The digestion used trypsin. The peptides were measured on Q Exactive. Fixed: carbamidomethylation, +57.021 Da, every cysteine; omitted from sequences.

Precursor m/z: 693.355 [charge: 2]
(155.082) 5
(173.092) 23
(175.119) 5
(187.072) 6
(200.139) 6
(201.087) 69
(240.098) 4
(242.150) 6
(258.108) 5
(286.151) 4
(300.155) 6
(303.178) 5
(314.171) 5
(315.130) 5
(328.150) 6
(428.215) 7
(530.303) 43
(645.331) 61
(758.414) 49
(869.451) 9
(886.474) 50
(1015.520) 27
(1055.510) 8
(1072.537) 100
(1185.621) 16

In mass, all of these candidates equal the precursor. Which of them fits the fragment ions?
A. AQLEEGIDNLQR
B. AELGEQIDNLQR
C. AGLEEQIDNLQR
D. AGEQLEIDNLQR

B. Match counts for b and y ions: 5 for A, 11 for B, 8 for C and 6 for D.

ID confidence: 0.99
Peaks accounted for:
  175.119 y1
  303.178 y2
  530.303 y4
  645.331 y5
  758.414 y6
  886.474 y7
  1015.520 y8
  1072.537 y9
  1185.621 y10
  201.087 b2
  314.171 b3
  286.151 y2-NH3
  869.451 y7-NH3
  1055.510 y9-NH3
  173.092 a2
  187.072 GE internal
  240.098 EQ-H2O internal
  242.150 QI internal
  258.108 EQ internal
  300.155 ELG internal
  315.130 GEQ internal
  428.215 LGEQ internal